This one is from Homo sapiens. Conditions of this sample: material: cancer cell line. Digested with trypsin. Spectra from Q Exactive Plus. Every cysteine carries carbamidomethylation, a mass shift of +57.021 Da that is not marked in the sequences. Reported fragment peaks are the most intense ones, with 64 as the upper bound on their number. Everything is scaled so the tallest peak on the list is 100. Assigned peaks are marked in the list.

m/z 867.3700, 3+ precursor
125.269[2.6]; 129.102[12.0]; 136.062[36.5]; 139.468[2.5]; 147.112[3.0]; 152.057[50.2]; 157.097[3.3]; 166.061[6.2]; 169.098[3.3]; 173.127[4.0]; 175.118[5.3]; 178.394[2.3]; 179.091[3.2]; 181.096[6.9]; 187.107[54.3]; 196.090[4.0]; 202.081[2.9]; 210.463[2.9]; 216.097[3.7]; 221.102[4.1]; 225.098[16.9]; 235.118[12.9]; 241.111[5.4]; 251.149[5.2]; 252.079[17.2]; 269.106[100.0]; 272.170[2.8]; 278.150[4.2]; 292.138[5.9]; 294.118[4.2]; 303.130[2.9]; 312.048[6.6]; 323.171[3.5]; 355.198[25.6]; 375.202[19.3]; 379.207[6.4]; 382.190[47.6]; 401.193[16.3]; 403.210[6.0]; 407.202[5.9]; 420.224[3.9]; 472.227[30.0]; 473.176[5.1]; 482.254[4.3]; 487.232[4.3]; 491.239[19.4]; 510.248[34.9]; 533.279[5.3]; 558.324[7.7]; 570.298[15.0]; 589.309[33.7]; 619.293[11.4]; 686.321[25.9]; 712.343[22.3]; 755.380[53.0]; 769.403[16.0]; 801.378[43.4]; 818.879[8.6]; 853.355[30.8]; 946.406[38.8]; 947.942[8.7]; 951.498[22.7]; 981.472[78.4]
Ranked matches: unidentified